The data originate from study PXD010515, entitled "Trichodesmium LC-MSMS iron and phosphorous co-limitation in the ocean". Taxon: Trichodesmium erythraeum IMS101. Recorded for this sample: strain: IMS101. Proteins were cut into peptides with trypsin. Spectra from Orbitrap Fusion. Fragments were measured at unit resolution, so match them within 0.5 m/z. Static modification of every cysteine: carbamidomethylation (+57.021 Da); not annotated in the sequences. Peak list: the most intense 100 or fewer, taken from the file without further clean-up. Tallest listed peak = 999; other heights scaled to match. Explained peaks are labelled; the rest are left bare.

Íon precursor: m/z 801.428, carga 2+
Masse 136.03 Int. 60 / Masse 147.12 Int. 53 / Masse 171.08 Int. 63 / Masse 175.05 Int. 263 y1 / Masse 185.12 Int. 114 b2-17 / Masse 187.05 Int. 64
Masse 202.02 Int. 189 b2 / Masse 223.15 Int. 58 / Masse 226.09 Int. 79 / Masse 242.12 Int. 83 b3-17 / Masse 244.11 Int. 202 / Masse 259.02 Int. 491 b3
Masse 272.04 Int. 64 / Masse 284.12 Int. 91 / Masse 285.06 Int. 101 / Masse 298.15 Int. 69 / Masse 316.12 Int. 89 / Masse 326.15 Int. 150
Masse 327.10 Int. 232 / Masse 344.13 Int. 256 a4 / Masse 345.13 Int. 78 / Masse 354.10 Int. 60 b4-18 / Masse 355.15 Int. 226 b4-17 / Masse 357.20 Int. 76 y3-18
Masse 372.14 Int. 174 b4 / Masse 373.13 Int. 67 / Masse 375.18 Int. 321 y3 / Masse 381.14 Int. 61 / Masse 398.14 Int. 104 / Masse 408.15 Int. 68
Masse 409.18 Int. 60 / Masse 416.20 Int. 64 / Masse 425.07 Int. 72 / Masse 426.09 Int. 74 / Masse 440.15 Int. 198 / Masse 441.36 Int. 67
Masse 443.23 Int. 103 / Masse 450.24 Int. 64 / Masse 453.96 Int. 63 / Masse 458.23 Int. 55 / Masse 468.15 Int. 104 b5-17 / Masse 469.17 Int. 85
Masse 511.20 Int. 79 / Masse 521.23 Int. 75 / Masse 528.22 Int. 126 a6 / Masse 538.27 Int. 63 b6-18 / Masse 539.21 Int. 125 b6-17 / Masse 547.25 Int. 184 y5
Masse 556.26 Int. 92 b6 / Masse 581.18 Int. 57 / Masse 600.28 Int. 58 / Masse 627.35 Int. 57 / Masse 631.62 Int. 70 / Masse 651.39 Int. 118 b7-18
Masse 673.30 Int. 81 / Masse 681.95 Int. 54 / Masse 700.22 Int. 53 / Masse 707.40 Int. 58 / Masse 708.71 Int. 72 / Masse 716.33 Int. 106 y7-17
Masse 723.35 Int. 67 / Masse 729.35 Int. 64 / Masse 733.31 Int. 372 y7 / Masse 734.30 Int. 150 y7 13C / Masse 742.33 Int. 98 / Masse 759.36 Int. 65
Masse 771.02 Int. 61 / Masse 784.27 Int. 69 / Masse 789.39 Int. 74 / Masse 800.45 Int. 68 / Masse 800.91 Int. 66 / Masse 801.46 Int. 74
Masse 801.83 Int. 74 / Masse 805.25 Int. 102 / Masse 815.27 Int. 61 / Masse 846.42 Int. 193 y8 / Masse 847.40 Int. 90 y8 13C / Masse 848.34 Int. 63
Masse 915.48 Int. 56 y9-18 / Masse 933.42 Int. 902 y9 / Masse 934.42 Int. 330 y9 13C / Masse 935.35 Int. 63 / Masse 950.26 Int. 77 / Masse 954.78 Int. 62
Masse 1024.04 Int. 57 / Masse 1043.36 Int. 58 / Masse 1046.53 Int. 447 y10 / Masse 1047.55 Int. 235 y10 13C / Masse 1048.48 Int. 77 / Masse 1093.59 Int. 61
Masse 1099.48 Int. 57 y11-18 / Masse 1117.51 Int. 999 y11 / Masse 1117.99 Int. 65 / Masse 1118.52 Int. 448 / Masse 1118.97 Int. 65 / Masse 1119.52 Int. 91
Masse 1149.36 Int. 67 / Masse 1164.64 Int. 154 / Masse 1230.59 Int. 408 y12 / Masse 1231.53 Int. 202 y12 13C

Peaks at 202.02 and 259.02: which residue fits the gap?
The residue matching the gap of 57.00 is glycine (G), residue mass 57.02.

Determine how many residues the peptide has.
Its length is 16 residues.

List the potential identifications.
  SNGLIAISLGEGDSLR	0.99